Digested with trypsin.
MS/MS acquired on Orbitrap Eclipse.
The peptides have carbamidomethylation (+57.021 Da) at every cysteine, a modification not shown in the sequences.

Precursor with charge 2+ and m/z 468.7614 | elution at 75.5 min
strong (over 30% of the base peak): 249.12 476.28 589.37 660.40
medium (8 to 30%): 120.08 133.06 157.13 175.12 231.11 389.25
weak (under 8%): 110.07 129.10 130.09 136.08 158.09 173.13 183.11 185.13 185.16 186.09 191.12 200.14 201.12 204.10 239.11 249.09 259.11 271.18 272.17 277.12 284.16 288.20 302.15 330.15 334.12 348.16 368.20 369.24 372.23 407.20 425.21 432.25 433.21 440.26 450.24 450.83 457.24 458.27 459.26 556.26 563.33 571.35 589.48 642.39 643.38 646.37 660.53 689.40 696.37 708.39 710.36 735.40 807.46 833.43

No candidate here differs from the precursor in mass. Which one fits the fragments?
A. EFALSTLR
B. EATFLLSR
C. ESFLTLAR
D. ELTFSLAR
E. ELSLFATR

A

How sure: confident, 99%
Annotated peaks: y4 476.28, y6 660.40, y5 589.37, a2 249.12, immonium F 120.08, y1 175.12, y3 389.25, int(AL-28) 157.13, b2 277.12, b3-18 330.15, b2-18 259.11, y2-17 271.18, y4-18 458.27, y4-17 459.26, y2 288.20, int(AL) 185.13, b3 348.16, int(LS) 201.12, int(LS-18) 183.11, y5-18 571.35, int(LS-28) 173.13, y6-18 642.39, y1-17 158.09, y6-17 643.38, y3-17 372.23